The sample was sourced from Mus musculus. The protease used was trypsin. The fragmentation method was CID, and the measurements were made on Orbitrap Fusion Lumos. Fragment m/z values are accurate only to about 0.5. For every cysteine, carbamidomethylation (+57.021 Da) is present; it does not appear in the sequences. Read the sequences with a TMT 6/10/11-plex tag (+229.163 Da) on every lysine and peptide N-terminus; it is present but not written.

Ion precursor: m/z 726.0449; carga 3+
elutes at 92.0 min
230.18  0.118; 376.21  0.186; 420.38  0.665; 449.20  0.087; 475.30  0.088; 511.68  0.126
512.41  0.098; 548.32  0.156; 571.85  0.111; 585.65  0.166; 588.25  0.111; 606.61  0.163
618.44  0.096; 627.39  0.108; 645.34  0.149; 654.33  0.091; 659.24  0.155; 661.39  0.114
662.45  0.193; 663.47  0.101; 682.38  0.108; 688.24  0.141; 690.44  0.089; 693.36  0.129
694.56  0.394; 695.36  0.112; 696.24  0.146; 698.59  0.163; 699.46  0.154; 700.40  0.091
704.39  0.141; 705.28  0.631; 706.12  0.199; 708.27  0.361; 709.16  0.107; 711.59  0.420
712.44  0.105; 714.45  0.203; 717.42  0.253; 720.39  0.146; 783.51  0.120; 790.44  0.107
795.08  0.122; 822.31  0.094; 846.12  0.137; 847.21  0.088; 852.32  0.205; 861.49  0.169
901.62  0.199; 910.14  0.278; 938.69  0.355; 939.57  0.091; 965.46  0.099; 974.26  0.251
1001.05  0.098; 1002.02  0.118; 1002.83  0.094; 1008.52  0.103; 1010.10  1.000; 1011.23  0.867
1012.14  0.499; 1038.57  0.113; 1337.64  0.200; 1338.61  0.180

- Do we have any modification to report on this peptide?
  No modification to report.

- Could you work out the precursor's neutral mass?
  (m/z − 1.00728) × 3 = 2175.113 Da.

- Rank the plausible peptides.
    AGQTTYNGVTDCFRK 0.99

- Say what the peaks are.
  376.21 → y1+
420.38 → y4++
511.68 → b8++
606.61 → y8++
661.39 → y3-H2O+
662.45 → y3-NH3+
688.24 → b5+
720.39 → precursor-H2O+++
846.12 → y12++
910.14 → y13++
938.69 → y14++
965.46 → b7+
1038.57 → y6-NH3+
1337.64 → b11+
1338.61 → b11+ isotope

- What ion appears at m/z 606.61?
  Identity of m/z 606.61: y8++ - the last 8 residues (GVTDCFRK), charge 2+.